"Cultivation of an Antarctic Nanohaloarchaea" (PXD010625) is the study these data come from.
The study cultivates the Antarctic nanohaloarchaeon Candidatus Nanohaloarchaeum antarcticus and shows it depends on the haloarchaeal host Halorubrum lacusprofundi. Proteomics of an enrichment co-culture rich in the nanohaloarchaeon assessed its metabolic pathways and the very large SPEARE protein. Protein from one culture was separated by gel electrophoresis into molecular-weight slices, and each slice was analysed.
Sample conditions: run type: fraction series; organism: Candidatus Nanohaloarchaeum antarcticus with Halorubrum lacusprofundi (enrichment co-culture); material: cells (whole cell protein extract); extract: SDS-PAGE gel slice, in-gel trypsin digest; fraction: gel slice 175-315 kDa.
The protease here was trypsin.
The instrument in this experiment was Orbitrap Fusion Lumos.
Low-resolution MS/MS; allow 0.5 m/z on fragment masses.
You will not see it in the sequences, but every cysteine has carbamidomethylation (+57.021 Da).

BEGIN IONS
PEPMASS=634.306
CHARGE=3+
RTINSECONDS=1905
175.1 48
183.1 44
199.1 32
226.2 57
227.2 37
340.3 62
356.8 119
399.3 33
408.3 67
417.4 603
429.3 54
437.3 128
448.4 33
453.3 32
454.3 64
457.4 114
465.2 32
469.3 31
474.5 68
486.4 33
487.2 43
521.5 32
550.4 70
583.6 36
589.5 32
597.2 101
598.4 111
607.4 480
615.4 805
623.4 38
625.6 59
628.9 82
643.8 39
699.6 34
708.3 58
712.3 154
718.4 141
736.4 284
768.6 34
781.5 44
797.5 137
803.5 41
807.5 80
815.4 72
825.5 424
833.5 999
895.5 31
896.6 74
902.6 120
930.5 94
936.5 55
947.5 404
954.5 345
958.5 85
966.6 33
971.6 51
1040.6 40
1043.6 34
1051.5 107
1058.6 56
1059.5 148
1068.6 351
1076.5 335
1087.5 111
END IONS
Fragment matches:
175.1  y1+ +R
437.3  y3+ +FD
550.4  y4+ +L
607.4  y5+ +G
736.4  y6+ +E
833.5  y7+ +P
417.4  y7++
947.5  y8+ +N
474.5  y8++
1076.5  y9+ +E
643.8  y11++ +PI
429.3  b4+
486.4  b5+ +G
615.4  b6+ +E
712.3  b7+ +P
356.8  b7++
825.5  b8+ +I
954.5  b9+ +E
1068.6  b10+ +N
718.4  y6-H2O+
815.4  y7-H2O+
930.5  y8-NH3+
1058.6  y9-H2O+
1059.5  y9-NH3+
226.2  b2-NH3+
598.4  b6-NH3+
807.5  b8-H2O+
936.5  b9-H2O+
1051.5  b10-NH3+
797.5  b15-H2O++
Interpretation: KNADGEPIENPEGLFDR
Probability correct: 99%
Molecular formula: C81H125N23O30 | Bonds covered: 12 of 16 | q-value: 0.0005 | Order not fixed by the main ion series: K1-D4, F15-D16